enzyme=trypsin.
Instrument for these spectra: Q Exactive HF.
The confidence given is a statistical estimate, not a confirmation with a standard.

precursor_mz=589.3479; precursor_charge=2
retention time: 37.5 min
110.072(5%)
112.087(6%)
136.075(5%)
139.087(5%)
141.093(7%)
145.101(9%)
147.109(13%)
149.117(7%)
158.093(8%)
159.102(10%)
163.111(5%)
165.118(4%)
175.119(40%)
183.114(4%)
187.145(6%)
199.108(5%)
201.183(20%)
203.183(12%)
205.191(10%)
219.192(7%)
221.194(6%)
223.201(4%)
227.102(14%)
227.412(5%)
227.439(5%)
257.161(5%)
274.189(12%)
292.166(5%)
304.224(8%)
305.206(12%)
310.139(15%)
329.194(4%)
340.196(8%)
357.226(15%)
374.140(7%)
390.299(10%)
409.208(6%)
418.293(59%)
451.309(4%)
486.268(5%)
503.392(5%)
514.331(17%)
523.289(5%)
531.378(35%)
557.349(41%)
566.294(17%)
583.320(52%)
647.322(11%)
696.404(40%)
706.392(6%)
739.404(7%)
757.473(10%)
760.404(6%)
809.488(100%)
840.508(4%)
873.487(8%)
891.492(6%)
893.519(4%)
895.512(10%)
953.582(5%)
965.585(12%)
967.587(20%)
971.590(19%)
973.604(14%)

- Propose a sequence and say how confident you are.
  1) (itraq8)-LLPEM(ox)VR (95%)

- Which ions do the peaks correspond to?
  112.087 R-NH3 immonium | 158.093 y1-NH3 | 175.119 y1 | 257.161 y2-NH3 | 274.189 y2 | 357.226 y3-CH4SO | 374.140 int. PEM(ox) | 390.299 a1 | 418.293 b1 | 486.268 y4-CH4SO | 503.392 a2 | 531.378 b2 | 557.349 p-CH4SO++ | 583.320 y5-CH4SO | 647.322 y5 | 696.404 y6-CH4SO | 757.473 b4 | 760.404 y6